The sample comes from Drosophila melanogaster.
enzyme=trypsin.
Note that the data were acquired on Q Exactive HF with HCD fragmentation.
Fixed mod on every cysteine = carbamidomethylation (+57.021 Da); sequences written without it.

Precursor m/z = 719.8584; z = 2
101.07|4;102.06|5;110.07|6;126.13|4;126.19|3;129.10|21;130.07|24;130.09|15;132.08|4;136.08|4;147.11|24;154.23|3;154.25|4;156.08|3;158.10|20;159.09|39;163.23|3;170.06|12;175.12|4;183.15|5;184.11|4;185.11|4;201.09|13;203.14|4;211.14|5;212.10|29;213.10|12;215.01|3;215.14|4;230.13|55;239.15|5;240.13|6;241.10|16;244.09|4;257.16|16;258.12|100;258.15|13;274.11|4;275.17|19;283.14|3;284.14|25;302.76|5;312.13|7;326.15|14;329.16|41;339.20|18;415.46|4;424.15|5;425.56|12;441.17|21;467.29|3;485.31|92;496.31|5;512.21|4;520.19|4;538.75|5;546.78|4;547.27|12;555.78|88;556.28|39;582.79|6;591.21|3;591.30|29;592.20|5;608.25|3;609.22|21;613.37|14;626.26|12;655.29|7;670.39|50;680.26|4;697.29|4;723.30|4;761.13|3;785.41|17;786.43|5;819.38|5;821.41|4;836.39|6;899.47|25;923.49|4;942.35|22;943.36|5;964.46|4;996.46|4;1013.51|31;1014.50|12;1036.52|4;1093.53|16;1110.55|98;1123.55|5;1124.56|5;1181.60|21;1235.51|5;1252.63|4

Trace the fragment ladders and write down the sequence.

For the precursor at m/z 719.8584 in charge state 2+, the neutral mass is 1437.702 Da.

The y series is read from the C-terminus and starts from water plus a proton (19.018):
y1 147.11: +128.09 = K
y2 275.17: +128.06 = Q
y4 485.31: +210.14 = a gap that may be L/I + P (this step gives no order)
y? 613.37: +128.06 = a gap that may be Q, or A + G (this step gives no order)
y? 670.39: +57.02 = G
y? 785.41: +115.02 = D
y? 899.47: +114.06 = N
y? 1013.51: +114.04 = N
y? 1110.55: +97.04 = P
y? 1181.60: +71.05 = A
y? 1252.63: +71.03 = A
The whole peptide (MH+) lies 186.08 above the last y ion, matching W

b ions, from the N-terminus, starting at a proton (1.007):
b2 258.12: +257.11 = a gap that may be A + W, or E + Q (this step gives no order)
b3 329.16: +71.04 = A

Combined: WAAPNNDG[gap 128.06][gap 210.14]QK. These steps give only the mass of each gap.

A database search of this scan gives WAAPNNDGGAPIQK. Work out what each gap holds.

128.06 Da is GA, whose residues add up to 128.059.
210.14 Da is PI, whose residues add up to 210.137.
Calculated mass 1437.700 Da; observed 1437.702 Da.

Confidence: 99%
Assignments: 101.07: immonium Q; 129.10: y(1)-H2O; 130.09: y(1)-NH3; 147.11: y(1); 159.09: immonium W; 183.15: internal PI-CO; 184.11: internal PN-CO; 211.14: internal PI; 212.10: internal PN; 230.13: a(2); 240.13: internal AAP; 257.16: y(2)-H2O; 258.12: b(2); 258.15: y(2)-NH3; 275.17: y(2); 283.14: internal APN; 326.15: internal PNN; 329.16: b(3); 339.20: internal PIQ; 441.17: internal PNND; 467.29: y(4)-H2O; 485.31: y(4); 546.78: y(11)-H2O^2+; 547.27: y(11)-NH3^2+; 555.78: y(11)^2+; 582.79: y(12)-NH3^2+; 591.30: y(12)^2+; 613.37: y(6); 670.39: y(7); 785.41: y(8); 899.47: y(9); 996.46: y(10)-NH3; 1013.51: y(10); 1093.53: y(11)-NH3; 1110.55: y(11); 1181.60: y(12); 1252.63: y(13)